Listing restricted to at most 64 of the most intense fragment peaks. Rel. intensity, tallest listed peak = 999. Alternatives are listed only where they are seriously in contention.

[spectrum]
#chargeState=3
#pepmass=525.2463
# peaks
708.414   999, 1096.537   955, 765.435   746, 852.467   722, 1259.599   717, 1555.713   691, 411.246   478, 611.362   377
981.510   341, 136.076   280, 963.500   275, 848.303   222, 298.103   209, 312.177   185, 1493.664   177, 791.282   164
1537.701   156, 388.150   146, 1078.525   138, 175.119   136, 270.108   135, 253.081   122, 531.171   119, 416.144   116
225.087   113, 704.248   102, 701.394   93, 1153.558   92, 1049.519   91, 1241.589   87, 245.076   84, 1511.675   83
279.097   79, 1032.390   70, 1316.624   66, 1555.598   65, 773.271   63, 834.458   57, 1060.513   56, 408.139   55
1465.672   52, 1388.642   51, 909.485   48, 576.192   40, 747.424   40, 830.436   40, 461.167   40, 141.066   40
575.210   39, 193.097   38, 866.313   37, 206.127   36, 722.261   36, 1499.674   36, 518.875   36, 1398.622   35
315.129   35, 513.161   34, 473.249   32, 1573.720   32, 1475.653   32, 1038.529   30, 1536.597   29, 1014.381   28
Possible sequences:
#1 [+57.0215]-QEYDESGPSIVHR (fair)
#2 QE[+57.0215]YDESGPSIVHR (speculative)
Measured neutral mass: 1572.717 Da
Fragment ions (first sequence):
y6: 708.414
y10: 1096.537
y7: 765.435
y8: 852.467
y11: 1259.599
y3: 411.246
y5: 611.362
y9: 981.510
immonium Y: 136.076
y9-H2O: 963.500
b7-H2O: 848.303
b2-NH3: 298.103
y2: 312.177
b6-H2O: 791.282
y10-H2O: 1078.525
y1: 175.119
b5-H2O: 704.248
y11-H2O: 1241.589
internal-DE: 245.076
internal-YD: 279.097
b9-H2O: 1032.390
y8-H2O: 834.458
internal-EYD: 408.139
y12: 1388.642
b4-NH3: 576.192
y7-H2O: 747.424
b3-NH3: 461.167
b4-H2O: 575.210
b7: 866.313
y3²⁺: 206.127
b5: 722.261
b2: 315.129
p: 1573.720

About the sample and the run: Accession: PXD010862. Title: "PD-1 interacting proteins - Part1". The biological source of the sample is Mus musculus. Recorded for this sample: material: CD4+ effector T cells; extract: Strep-Tactin affinity purification of PD-1 complexes. Enzyme used for proteolysis: trypsin. MS/MS acquired on Orbitrap Fusion Lumos. The software merged each recognised isotope cluster into one peak at charge 1.